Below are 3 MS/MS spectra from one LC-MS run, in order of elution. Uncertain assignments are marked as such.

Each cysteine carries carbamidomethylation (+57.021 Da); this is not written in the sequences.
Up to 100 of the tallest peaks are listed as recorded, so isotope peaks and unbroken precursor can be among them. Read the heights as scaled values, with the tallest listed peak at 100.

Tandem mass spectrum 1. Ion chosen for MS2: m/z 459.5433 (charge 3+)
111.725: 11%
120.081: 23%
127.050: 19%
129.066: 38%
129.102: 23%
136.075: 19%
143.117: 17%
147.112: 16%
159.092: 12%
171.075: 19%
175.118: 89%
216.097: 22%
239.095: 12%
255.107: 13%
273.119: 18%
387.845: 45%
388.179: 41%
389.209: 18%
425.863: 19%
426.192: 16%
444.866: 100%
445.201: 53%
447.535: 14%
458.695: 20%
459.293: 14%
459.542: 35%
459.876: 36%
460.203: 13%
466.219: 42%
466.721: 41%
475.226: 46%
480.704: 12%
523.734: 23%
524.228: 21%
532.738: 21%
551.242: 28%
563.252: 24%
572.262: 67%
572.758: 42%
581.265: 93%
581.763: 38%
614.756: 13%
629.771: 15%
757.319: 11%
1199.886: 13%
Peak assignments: 175.118 -> y1 | 475.226 -> y7 2+ | 532.738 -> y8 2+ | 581.265 -> y9 2+ | 387.845 -> y9 3+ | 216.097 -> b2 | 255.107 -> y4-NH3 2+ | 466.219 -> y7-H2O 2+ | 523.734 -> y8-H2O 2+ | 524.228 -> y8-NH3 2+ | 572.262 -> y9-H2O 2+ | 629.771 -> y10-NH3 2+ | 459.542 -> parent 3+ | 459.293 -> internal LFVV | 120.081 -> imm F | 136.075 -> imm Y | 388.179 -> y9 3+ M+1 | 459.876 -> parent 3+ M+1 | 466.721 -> y7-H2O 2+ M+1 | 581.763 -> y9 2+ M+1
Peptide: TNPDYLFVVDR + a calcium ion in place of two protons (+37.947 Da) (site open) (40%)
Precursor neutral mass: 1375.608 Da

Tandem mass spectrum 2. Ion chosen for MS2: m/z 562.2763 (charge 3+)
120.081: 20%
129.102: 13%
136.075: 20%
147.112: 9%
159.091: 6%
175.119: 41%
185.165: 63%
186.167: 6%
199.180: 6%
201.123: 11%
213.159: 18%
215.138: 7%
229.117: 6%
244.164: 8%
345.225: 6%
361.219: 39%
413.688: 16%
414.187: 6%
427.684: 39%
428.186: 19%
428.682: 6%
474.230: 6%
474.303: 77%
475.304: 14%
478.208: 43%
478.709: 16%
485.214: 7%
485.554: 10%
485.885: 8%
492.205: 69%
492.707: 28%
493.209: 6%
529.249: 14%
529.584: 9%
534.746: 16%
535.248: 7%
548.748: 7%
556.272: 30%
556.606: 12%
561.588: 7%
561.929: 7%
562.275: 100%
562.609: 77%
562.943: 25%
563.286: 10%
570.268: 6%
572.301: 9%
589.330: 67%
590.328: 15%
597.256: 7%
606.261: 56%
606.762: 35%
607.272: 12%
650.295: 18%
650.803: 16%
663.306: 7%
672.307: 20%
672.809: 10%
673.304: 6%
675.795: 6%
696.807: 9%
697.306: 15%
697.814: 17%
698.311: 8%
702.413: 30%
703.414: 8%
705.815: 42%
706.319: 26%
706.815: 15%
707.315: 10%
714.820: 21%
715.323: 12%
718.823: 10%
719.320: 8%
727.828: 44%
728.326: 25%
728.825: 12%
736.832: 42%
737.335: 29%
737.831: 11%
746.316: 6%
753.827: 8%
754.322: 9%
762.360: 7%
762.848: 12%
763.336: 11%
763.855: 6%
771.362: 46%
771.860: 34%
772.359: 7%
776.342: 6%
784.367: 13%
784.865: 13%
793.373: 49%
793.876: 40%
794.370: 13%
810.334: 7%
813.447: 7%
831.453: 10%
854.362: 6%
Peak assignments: 175.119 -> y1 | 361.219 -> y3 | 474.303 -> y4 | 589.330 -> y5 | 702.413 -> y6 | 831.453 -> y7 | 556.272 -> y9 2+ | 672.307 -> y11 2+ | 736.832 -> y12 2+ | 793.373 -> y13 2+ | 529.249 -> y13 3+ | 213.159 -> b2 | 854.362 -> b7 | 572.301 -> y5-NH3 | 813.447 -> y7-H2O | 663.306 -> y11-H2O 2+ | 727.828 -> y12-H2O 2+ | 784.367 -> y13-H2O 2+ | 185.165 -> a2 | 562.275 -> parent 3+ | 201.123 -> internal LS | 215.138 -> internal TI | 229.117 -> internal LD | 186.167 -> a2 M+1 | 475.304 -> y4 M+1 | 529.584 -> y13 3+ M+1 | 562.609 -> parent 3+ M+1 | 562.943 -> parent 3+ M+2 | 590.328 -> y5 M+1 | 672.809 -> y11 2+ M+1 | 703.414 -> y6 M+1 | 728.326 -> y12-H2O 2+ M+1 | 728.825 -> y12-H2O 2+ M+2 | 737.335 -> y12 2+ M+1 | 737.831 -> y12 2+ M+2 | 784.865 -> y13-H2O 2+ M+1 | 793.876 -> y13 2+ M+1
Peptide: VLEMTIEELDLSVR, carrying a calcium ion in place of two protons (+37.947 Da) at an undetermined site (90%)
Taxon: Bacillus atrophaeus
Precursor neutral mass: 1683.807 Da

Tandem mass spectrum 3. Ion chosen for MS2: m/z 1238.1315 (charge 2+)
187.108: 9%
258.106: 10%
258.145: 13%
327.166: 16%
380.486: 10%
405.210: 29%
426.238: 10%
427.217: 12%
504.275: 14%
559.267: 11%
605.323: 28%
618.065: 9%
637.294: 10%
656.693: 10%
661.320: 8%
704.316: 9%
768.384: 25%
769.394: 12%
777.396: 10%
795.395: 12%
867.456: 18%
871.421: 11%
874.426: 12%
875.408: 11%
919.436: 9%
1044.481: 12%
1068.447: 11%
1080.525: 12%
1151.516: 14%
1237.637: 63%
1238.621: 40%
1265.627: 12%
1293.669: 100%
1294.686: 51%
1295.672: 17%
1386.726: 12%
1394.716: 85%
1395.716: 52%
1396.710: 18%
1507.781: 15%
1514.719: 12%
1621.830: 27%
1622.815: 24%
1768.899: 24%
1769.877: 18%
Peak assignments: 405.210 -> y4 | 504.275 -> y5 | 605.323 -> y6 | 768.384 -> y7 | 867.456 -> y8 | 1293.669 -> y12 | 1394.716 -> y13 | 1507.781 -> y14 | 1621.830 -> y15 | 1768.899 -> y16 | 258.145 -> b3 | 559.267 -> b6 | 1080.525 -> b10 | 327.166 -> b4-H2O | 426.238 -> b5-H2O | 187.108 -> internal SV | 427.217 -> internal PSEI | 769.394 -> y7 M+1 | 1395.716 -> y13 M+1 | 1396.710 -> y13 M+2
Peptide: SGISVDFFNITPSEIVYTVSGNK via the M+1 peak (99%)
Calculated mass: 2473.2377 Da
Bond coverage: 12 of 22
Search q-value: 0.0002
Taxon: Bacillus atrophaeus
Precursor neutral mass: 2474.248 Da (M+1 peak)

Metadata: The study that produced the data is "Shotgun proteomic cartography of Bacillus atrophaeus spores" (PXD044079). Species sampled: Bacillus atrophaeus ATCC 9372. Sample conditions: strain: ATCC 9372; material: spores; extract: SDS-PAGE single band, trypsin digest. The digestion used trypsin. Tandem mass spectra were obtained on Q Exactive HF.